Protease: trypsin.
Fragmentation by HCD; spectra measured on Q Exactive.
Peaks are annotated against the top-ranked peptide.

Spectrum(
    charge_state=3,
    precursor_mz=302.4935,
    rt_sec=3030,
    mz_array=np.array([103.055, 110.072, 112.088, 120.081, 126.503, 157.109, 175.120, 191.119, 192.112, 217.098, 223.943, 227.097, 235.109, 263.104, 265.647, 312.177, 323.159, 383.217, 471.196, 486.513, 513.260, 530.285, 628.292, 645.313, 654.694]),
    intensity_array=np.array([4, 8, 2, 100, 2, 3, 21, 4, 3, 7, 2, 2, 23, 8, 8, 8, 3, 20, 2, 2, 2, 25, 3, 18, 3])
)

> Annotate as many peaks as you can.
{"immonium H": 110.072, "immonium R-NH3": 112.088, "immonium F": 120.081, "y_1-H2O+": 157.109, "y_1+": 175.120, "y_3++": 192.112, "int FD-CO": 235.109, "int FD": 263.104, "y_4++": 265.647, "y_2+": 312.177, "y_5++": 323.159, "y_3+": 383.217, "y_4-NH3+": 513.260, "y_4+": 530.285, "y_5-NH3+": 628.292, "y_5+": 645.313}

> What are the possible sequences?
{"LFDFAHR": 0.99}

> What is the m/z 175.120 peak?
m/z 175.120 is assigned as y_1+, that is, the last residue (R), charge 1+.

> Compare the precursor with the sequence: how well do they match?
The deviation from the calculated m/z of 302.4925 is +3.5 ppm.